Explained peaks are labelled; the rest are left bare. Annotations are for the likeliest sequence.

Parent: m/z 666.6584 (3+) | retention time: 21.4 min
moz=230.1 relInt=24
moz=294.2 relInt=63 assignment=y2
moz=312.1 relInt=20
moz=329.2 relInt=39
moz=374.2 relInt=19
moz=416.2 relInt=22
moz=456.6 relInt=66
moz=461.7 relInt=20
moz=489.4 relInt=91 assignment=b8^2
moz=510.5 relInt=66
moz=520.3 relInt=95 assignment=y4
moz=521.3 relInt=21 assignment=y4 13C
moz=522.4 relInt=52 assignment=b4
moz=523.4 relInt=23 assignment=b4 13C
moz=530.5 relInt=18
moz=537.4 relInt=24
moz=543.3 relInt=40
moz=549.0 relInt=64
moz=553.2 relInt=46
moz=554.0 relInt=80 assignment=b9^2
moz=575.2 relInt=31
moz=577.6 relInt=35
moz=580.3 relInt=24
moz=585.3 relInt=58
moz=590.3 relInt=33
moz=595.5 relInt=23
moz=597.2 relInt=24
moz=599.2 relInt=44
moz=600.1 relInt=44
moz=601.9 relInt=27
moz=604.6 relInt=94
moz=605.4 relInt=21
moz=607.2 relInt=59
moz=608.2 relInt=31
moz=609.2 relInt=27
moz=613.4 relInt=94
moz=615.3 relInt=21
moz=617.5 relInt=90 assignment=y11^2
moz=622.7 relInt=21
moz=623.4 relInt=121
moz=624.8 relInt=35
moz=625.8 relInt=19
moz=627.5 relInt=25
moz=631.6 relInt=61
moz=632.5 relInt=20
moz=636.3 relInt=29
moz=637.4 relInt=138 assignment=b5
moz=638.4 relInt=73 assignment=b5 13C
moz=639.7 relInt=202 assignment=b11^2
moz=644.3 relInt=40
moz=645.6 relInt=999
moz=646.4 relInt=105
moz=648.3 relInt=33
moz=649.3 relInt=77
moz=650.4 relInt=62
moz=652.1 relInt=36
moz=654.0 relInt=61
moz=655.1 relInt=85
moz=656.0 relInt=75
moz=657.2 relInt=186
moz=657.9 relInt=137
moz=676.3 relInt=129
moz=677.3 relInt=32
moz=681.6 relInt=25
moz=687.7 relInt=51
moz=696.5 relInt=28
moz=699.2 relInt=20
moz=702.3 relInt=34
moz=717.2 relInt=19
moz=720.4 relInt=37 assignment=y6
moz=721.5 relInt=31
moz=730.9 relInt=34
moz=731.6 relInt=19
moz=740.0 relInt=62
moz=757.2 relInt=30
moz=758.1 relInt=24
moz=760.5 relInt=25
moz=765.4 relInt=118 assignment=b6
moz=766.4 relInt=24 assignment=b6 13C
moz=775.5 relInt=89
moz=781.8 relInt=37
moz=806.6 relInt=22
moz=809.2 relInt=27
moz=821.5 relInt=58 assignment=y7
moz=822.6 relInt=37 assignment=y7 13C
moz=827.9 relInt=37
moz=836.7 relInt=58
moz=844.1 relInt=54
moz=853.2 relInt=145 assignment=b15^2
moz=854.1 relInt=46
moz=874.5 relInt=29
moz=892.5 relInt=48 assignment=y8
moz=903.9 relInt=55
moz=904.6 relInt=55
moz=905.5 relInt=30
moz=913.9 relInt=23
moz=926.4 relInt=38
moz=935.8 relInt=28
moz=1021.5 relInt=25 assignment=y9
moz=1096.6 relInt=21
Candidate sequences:
* RFFADKPDEATLSPEM[+15.9949]K: 0.99
Modified residues: oxidation on M16
Calculated mass: 1996.9564 Da
Precursor error: -1.5 ppm
Matched intensity: 24%
Protein match: Kinetoplastid membrane protein 11 (KMP-11/1, P69300)
Species: Trypanosoma brucei
Measured neutral mass: 1996.953 Da
Order not fixed by the main ion series: R1-A4, P7-D8, L12-S13, P14-E15, M16-K17

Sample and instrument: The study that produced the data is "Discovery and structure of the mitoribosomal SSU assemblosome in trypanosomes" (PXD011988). Organism(s): Trypanosoma brucei brucei TREU927. The sample: strain: TREU927; material: affinity-purified mitoribosomal small subunit assembly intermediate. For digestion, trypsin was used. Measurements were performed with LTQ Orbitrap Elite as the instrument. MS2 resolution: low (0.5 m/z tolerance).